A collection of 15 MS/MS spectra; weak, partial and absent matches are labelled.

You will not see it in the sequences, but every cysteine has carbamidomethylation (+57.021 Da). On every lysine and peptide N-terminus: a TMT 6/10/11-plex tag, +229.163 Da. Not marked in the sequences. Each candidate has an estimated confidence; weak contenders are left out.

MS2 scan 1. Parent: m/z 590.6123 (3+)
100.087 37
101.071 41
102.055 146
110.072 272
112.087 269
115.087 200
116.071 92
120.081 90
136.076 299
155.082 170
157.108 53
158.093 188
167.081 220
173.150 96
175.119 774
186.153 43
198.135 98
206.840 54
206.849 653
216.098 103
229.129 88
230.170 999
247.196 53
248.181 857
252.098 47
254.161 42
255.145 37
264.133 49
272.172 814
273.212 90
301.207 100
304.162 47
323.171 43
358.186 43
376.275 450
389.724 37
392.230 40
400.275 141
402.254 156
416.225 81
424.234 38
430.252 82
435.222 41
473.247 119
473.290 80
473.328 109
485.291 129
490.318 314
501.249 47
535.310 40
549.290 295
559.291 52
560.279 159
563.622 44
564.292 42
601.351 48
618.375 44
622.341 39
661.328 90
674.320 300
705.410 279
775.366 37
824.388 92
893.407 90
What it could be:
- AFSSRS[Phospho]YTSGPGSR with an M+1 precursor [95%]
Bonds covered: 10 of 13
Protein: Keratin, type II cytoskeletal 8 (KRT8, P05787)
Neutral mass: 1768.815 Da (M+1 peak)
Order not fixed by the main ion series: F2-S3, P11-S13
Ion assignments: immonium R-NH3 112.087 | immonium F 120.081 | immonium Y 136.076 | y1-H2O 157.108 | y1-NH3 158.093 | y1 175.119 | intact tag 230.170 | a1 273.212 | b1 301.207 | b5^2 389.724 | y4 416.225 | b6-H3PO4^2 424.234 | y5 473.247 | b3 535.310 | y6 560.279 | b4 622.341 | y7 661.328 | y8 824.388 | y9-H3PO4 893.407

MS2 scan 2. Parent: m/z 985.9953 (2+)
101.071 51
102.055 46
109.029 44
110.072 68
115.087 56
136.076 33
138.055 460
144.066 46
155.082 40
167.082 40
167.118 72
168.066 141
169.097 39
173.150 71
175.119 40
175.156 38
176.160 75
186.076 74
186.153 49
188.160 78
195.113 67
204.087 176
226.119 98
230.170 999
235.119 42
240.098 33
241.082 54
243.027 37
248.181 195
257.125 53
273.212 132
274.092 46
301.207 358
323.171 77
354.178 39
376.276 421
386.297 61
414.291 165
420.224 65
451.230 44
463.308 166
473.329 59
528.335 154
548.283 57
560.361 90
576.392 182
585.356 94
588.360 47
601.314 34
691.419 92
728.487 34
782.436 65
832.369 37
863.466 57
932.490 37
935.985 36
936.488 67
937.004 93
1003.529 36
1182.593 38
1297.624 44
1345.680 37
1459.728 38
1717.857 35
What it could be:
- AINGPTSAS[Phospho]GDDISK [65%]
- AINGPTS[Phospho]ASGDDISK [25%]
- AINGPT[Phospho]SASGDDISK [10%]
Protein: RNA-binding protein FXR1 (FXR1, P51114)
Neutral mass: 1969.976 Da
Ion assignments for the leading candidate: intact tag 230.170 | a1 273.212 | b1 301.207 | y1 376.276 | a2 386.297 | b2 414.291 | y2 463.308 | b3 528.335 | y3 576.392 | b4 585.356 | y4 691.419 | y6 863.466 | y7-H3PO4 932.490 | p-H3PO4^2 937.004 | y8-H3PO4 1003.529 | b11-H3PO4 1182.593 | b12-H3PO4 1297.624 | y12-H3PO4 1345.680 | y13-H3PO4 1459.728

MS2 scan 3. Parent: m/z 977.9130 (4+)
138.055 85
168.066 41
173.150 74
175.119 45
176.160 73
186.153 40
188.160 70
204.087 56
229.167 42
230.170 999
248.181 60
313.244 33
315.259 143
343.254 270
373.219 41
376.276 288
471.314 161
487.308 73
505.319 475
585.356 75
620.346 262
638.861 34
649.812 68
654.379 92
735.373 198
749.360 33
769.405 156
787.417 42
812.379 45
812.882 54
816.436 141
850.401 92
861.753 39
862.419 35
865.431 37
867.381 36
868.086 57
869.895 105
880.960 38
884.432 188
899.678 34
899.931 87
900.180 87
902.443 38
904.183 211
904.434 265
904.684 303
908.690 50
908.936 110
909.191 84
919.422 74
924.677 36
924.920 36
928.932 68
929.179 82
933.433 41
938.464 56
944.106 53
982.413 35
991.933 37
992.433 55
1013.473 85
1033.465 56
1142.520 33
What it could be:
- IQNS[Phospho]DDEERAQGS[Phospho]DEDKLQNS[Phospho]DDDEK with an M+1 precursor [90%]
Bonds covered: 11 of 25
Protein: RNA polymerase-associated protein LEO1 (LEO1, Q8WVC0)
Neutral mass: 3907.623 Da (M+1 peak)
Order not fixed by the main ion series: S4-D5, E7-D16, K17-S21
Ion assignments: intact tag 230.170 | a1 315.259 | b1 343.254 | y1 376.276 | b2 471.314 | y2-H2O 487.308 | y2 505.319 | b3 585.356 | y3 620.346 | b9-H3PO4^2 649.812 | b4-H3PO4 654.379 | y4 735.373 | b11-H3PO4^2 749.360 | b5-H3PO4 769.405 | y10-H3PO4^2 816.436 | y5 850.401 | y10^2 865.431 | b5 867.381 | b6-H3PO4 884.432 | y6-H3PO4 919.422 | y12-H3PO4^2 938.464 | b6 982.413 | b7-H3PO4 1013.473 | y7-H3PO4 1033.465 | b8-H3PO4 1142.520

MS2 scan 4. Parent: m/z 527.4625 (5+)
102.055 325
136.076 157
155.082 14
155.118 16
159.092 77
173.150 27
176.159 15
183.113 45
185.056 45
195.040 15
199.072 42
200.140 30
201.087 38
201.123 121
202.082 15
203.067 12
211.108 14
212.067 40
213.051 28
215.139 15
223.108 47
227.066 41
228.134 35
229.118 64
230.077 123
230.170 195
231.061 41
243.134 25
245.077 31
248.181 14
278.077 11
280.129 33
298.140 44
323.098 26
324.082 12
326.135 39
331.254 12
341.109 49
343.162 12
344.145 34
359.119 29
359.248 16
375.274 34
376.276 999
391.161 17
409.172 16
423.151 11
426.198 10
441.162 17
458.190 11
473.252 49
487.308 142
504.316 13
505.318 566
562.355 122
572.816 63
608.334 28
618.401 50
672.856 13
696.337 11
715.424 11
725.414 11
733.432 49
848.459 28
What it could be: not identified
Neutral mass: 2632.276 Da

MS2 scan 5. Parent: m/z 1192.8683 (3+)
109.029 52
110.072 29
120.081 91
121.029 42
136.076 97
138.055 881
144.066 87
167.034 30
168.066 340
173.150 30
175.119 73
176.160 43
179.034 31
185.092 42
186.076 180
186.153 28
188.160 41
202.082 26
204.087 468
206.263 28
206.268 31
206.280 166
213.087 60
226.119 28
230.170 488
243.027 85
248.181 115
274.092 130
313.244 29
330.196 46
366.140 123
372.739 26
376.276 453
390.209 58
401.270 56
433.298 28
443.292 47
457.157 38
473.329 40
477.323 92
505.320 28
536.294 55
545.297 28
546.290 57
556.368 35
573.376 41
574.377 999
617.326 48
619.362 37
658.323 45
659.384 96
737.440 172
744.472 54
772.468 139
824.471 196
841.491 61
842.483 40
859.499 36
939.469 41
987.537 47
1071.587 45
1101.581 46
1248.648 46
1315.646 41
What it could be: no confident match
Neutral mass: 3575.583 Da

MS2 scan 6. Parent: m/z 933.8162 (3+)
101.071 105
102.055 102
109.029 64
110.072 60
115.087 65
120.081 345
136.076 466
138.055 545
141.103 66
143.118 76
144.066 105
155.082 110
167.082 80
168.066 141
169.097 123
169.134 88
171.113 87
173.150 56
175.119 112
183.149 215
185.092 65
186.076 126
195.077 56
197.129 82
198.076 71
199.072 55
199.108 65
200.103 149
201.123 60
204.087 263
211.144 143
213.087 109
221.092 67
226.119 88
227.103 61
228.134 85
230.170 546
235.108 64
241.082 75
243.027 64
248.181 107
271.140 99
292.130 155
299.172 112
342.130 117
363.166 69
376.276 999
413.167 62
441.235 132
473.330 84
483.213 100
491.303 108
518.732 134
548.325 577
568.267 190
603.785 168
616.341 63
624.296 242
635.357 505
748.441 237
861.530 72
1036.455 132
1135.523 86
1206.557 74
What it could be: unknown
Neutral mass: 2798.427 Da

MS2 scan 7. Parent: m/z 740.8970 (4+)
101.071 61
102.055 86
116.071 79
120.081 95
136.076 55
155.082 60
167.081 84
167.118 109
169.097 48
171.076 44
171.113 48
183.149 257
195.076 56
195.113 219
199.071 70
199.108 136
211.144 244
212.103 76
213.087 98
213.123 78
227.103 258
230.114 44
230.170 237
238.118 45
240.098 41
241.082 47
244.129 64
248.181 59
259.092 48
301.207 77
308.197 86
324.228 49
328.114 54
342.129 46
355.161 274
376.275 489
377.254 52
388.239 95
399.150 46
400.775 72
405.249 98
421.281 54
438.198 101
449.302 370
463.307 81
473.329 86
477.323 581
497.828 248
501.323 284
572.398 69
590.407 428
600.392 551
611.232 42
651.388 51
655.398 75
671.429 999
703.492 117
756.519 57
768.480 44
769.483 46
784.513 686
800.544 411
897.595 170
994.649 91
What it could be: no peptide assigned
Neutral mass: 2959.559 Da

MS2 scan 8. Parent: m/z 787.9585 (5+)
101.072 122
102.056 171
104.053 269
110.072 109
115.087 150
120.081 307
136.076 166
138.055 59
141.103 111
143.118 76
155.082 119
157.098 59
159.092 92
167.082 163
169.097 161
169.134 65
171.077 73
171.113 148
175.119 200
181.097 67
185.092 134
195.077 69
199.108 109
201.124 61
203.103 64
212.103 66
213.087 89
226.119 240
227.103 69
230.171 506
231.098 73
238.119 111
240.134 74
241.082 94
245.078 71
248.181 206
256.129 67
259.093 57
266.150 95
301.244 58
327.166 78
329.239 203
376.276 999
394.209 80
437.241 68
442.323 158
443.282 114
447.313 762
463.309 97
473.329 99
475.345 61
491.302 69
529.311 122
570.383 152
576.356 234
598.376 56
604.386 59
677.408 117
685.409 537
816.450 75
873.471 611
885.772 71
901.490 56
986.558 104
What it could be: none found
Neutral mass: 3934.756 Da

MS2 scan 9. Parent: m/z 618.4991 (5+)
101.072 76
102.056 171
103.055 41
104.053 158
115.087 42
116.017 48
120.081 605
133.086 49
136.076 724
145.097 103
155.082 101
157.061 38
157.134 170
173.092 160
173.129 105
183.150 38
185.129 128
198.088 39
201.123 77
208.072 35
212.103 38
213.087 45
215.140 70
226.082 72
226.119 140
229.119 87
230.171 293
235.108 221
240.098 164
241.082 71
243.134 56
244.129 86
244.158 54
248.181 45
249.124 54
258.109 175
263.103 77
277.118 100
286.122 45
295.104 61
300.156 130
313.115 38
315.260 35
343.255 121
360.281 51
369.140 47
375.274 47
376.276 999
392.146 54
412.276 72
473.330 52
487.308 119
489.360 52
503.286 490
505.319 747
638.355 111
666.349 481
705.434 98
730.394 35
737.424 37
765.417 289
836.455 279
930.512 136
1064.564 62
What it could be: no confident match
Neutral mass: 3087.459 Da

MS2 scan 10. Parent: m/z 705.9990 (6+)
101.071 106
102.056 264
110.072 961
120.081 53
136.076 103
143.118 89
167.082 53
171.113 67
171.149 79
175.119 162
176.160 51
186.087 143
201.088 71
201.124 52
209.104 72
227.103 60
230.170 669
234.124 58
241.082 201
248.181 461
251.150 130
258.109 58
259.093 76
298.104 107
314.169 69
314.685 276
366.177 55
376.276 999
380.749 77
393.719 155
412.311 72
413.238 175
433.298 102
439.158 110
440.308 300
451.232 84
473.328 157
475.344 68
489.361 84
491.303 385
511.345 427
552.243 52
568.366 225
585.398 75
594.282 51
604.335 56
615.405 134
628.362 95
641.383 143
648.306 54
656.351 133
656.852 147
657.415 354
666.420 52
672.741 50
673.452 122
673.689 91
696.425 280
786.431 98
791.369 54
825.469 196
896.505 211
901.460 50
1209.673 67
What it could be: no reliable match
Neutral mass: 4229.950 Da

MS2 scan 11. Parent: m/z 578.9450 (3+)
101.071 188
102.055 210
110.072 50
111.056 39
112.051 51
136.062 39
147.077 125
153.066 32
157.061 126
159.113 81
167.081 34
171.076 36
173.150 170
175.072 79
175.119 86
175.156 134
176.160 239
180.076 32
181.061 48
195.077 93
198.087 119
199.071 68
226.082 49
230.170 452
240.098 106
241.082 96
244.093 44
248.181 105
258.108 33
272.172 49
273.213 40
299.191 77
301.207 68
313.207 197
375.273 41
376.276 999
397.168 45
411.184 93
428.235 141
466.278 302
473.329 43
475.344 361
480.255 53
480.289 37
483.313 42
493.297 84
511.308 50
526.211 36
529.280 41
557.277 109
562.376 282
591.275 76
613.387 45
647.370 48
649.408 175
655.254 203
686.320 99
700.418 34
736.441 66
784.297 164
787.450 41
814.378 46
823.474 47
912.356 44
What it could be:
- S[Phospho]EEEQSSSSVK [99%]
Precursor error: +0.3 ppm
Bonds covered: 10 of 10
Protein: Heterogeneous nuclear ribonucleoproteins C1/C2 (HNRNPC, P07910)
Neutral mass: 1733.813 Da
Order not fixed by the main ion series: none
Ion assignments: immonium Q 101.071 | immonium E 102.055 | intact tag 230.170 | y1 376.276 | b1 397.168 | b2-H3PO4 428.235 | y2 475.344 | b2 526.211 | b3-H3PO4 557.277 | y3 562.376 | y4 649.408 | b3 655.254 | b4-H3PO4 686.320 | y5 736.441 | b4 784.297 | b5-H3PO4 814.378 | y6 823.474 | b5 912.356

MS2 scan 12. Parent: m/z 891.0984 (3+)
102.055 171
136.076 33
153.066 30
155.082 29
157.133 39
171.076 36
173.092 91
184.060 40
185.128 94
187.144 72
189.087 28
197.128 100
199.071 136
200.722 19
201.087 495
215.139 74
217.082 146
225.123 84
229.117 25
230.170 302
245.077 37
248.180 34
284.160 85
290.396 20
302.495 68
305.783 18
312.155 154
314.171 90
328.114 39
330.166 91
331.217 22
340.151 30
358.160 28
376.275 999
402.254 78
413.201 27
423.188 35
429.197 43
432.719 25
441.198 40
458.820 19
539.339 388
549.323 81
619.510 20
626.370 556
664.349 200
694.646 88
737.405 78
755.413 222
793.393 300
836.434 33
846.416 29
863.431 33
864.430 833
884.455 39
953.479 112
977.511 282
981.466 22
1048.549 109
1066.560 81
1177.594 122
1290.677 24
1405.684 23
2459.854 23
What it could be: none found
Neutral mass: 2670.273 Da

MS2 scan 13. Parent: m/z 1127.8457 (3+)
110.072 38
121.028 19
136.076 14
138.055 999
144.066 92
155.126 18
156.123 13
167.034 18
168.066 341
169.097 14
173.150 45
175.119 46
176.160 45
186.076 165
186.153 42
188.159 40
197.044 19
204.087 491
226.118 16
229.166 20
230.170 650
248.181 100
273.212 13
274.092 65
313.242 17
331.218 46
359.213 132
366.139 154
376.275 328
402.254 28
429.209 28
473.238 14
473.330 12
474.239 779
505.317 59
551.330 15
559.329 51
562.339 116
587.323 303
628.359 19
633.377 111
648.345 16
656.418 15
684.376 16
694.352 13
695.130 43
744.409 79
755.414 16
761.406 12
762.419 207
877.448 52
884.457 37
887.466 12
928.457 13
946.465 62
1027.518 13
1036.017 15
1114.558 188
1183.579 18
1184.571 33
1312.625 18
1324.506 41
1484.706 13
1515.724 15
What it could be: not identified
Neutral mass: 3380.515 Da

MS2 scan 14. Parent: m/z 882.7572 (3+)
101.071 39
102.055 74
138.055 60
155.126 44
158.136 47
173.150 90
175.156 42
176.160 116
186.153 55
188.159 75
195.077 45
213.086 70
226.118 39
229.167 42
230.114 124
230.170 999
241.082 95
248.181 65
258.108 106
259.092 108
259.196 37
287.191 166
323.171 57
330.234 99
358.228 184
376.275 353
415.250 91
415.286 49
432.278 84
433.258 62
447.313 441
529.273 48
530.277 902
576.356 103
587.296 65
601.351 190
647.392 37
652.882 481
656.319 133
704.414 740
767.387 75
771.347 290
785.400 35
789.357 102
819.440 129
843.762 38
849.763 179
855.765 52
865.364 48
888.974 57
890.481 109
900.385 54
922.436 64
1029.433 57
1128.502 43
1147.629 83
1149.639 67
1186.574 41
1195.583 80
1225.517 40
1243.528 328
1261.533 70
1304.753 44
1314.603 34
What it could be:
- GAGDGS[Phospho]DEEVDGKADGAEAK with an M+1 precursor [99%]
Bonds covered: 14 of 19
Protein: Myosin-9 (MYH9, P35579)
Neutral mass: 2645.250 Da (M+1 peak)
Order not fixed by the main ion series: S6-D7, E8-D11, G12-K13
Ion assignments: immonium E 102.055 | intact tag 230.170 | internal-EE-H2O 241.082 | internal-GAE 258.108 | internal-EE 259.092 | a1 259.196 | b1 287.191 | a2 330.234 | b2 358.228 | y1 376.275 | b3 415.250 | internal-GK 415.286 | y2 447.313 | b4 530.277 | y3 576.356 | b5 587.296 | internal-DGKA 601.351 | y4 647.392 | y9^2 652.882 | b6-H3PO4 656.319 | y5 704.414 | b7-H3PO4 771.347 | y6 819.440 | p-H3PO4^3 849.763 | y13^2 888.974 | y7 890.481 | b8-H3PO4 900.385 | b15-H3PO4^2 922.436 | b9-H3PO4 1029.433 | b10-H3PO4 1128.502 | b11-H3PO4 1243.528 | y9 1304.753

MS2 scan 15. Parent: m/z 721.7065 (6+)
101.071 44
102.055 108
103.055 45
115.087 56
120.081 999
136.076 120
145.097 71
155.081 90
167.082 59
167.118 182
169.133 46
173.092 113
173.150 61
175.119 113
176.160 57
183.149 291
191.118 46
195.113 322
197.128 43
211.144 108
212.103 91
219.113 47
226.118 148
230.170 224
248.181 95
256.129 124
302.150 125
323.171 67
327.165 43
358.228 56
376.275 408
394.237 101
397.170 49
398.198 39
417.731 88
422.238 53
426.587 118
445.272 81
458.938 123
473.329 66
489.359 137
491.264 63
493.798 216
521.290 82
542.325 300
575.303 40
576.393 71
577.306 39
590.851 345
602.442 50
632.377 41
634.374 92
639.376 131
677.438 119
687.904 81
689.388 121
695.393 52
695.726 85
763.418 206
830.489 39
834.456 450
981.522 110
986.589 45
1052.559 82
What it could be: no reliable match
Neutral mass: 4324.195 Da

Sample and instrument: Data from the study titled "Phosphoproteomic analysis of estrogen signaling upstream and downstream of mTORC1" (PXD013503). Organism(s): Homo sapiens. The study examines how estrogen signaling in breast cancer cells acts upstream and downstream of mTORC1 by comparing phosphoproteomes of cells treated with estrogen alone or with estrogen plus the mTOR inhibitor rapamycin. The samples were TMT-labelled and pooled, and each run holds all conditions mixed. The mass spectrometer was Q Exactive.